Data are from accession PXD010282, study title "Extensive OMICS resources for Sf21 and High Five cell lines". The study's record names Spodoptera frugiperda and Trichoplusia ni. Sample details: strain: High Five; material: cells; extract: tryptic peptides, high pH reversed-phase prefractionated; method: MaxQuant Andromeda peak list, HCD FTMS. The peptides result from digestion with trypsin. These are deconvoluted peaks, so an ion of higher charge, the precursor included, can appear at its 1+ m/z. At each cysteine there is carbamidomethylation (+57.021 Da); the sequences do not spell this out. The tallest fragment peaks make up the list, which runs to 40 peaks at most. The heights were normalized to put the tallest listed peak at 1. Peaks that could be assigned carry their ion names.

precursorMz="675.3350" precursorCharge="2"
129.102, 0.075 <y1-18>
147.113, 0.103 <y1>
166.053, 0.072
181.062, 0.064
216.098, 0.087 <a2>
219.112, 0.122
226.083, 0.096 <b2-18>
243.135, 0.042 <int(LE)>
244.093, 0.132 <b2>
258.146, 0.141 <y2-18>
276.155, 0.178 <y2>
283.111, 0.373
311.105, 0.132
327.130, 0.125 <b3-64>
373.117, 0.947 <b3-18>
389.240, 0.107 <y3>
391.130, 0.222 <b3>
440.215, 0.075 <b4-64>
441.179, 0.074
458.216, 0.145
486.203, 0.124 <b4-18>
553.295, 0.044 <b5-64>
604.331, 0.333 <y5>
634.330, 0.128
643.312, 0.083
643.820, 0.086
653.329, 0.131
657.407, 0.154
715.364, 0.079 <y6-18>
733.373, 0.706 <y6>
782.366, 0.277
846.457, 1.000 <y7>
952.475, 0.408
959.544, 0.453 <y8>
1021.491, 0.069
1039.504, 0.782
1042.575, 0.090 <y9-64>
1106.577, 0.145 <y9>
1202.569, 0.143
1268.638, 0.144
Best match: ENM[Oxidation]LLESQIEK
Probability: 0.99
PTMs: oxidation on M3; Formula: C56H96N14O22S; Precursor mass error: +0.8 ppm; Share of listed intensity explained: 61%; Bonds covered: 8 of 10; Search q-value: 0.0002; Source protein: Methionine synthase reductase (LOC113505823, A0A7E5WWD1); Protein positions: 277-287; Taxon: Trichoplusia ni; Order taken from the database: E1-N2, S7-Q8